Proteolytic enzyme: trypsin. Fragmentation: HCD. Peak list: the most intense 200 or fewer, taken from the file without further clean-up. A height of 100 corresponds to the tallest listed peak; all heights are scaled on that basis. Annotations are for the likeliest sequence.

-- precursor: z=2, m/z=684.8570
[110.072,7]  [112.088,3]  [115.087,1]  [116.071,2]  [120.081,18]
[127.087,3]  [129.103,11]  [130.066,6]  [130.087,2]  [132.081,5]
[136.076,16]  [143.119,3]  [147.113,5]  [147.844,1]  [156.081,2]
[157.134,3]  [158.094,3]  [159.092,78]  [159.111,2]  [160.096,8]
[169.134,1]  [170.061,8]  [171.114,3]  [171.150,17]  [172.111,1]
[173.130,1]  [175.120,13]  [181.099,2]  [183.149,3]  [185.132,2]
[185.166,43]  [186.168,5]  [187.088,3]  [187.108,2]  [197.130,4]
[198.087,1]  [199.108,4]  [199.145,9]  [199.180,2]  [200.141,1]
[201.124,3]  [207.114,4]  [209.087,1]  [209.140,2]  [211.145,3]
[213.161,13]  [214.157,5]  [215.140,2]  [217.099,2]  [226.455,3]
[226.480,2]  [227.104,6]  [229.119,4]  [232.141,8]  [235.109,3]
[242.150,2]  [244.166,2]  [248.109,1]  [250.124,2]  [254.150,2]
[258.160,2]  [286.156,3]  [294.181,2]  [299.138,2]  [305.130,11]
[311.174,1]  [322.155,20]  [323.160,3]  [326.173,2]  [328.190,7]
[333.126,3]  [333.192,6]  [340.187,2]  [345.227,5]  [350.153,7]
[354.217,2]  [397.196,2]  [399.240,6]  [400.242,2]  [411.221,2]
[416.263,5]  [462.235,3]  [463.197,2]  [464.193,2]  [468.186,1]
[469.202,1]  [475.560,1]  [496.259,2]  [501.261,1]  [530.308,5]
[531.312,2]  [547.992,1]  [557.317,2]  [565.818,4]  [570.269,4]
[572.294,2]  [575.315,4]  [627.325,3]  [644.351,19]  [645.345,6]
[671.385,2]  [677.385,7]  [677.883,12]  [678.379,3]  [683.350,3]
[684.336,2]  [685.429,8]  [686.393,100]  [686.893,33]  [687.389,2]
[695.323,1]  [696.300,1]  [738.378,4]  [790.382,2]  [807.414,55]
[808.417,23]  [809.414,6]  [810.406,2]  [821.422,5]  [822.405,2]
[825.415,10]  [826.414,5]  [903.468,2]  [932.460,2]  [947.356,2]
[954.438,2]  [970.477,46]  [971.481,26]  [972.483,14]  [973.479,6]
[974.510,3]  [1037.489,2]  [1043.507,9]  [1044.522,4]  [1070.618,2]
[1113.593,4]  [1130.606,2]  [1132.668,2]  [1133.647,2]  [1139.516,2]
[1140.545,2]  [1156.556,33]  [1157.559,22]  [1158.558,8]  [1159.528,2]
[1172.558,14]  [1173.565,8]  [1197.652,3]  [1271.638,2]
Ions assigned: 159.092 is imm(W), 807.414 is y7, 970.477 is y8, 185.166 is a2, 1156.556 is y9, 971.481 is y8 iso1, 808.417 is y7 iso1, 1157.559 is y9 iso1, 322.155 is internal-WY-28, 644.351 is y6, 136.076 is imm(Y), 972.483 is y8 iso2, 213.161 is b2, 175.120 is y1, 232.141 is y2, 160.096 is imm(W) iso1, 1158.558 is y9 iso2, 350.153 is internal-WY, 399.240 is b3, 973.479 is y8 iso3, 809.414 is y7 iso2, 530.308 is y5, 186.168 is a2 iso1, 345.227 is y3, 416.263 is y4, 570.269 is y9-17(2+), 323.160 is internal-WY-28 iso1, 143.119 is internal-LG-28, 627.325 is y6-17, 286.156 is internal-VW, 112.088 is imm(R-17), 171.114 is internal-LG, 158.094 is y1-17, 242.150 is internal-ALG, 258.160 is internal-VW-28, 790.382 is y7-17, 400.242 is b3 iso1, 463.197 is internal-YNNA, 531.312 is y5 iso1
Peptide candidates:
#1 LVWYYNNALGR (98%)
Modified residues: none
Formula: C65H93N17O16
Calculated mass: 1367.6986 Da
Explained intensity: 50%
Cleavages seen: 9 of 10
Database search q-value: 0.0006